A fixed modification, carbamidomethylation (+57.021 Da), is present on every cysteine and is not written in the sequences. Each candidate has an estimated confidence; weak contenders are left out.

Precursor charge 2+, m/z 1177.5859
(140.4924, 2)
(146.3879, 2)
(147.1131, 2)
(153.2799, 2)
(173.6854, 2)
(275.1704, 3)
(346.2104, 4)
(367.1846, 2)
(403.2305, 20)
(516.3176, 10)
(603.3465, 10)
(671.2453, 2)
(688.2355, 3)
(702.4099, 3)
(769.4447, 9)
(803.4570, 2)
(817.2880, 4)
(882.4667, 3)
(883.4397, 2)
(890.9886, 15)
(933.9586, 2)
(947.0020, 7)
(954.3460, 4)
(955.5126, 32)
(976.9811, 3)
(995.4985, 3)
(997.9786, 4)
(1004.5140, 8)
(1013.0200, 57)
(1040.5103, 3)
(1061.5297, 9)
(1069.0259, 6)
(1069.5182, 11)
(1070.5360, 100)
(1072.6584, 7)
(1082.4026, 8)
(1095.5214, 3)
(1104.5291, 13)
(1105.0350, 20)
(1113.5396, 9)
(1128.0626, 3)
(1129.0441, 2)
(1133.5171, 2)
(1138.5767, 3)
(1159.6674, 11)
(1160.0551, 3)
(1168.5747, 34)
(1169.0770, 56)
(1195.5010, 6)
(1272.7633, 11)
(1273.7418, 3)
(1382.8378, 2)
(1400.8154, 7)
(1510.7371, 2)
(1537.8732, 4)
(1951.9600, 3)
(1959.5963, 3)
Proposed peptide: VDN(deam)DENEHQLSLRTVSLGAGAK
Estimated confidence: 0.99
Next best: none found
Calculated mass: 2353.1510 Da | Precursor error: +2.7 ppm | Bonds covered: 20 of 21 | Protein: Nucleophosmin (NPM1, P06748) | Organism: Homo sapiens | Measured neutral mass: 2353.157 Da | Order not fixed by the main ion series: L12-R13
Ion assignments:
y1	147.11
y3	275.17
y4	346.21
y5	403.23
y6	516.32
y7	603.35
b6	688.24
y8	702.41
y15++	769.44
y9	803.46
b7	817.29
y17-NH3++	882.47
y17++	890.99
y18-NH3++	947.00
b8	954.35
y18++	955.51
y19-NH3++	1004.51
y19++	1013.02
b19++	1040.51
y20-H2O++	1061.53
b20++	1069.03
b20++ M+1	1069.52
y20++	1070.54
y11	1072.66
b9	1082.40
b21-H2O++	1095.52
b21++	1104.53
b21++ M+1	1105.04
y21++	1128.06
y12	1159.67
precursor-H2O++	1168.57
precursor-NH3++	1169.08
b10	1195.50
y13	1272.76
y14-H2O	1382.84
y14	1400.82
y15	1537.87
b17	1951.96

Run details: The sample was taken from Homo sapiens. The sample: material: colorectal tissue, microdissected cells (FFPE); clinical group: adenoma. Cleavage enzyme: trypsin. Fragmentation method: HCD.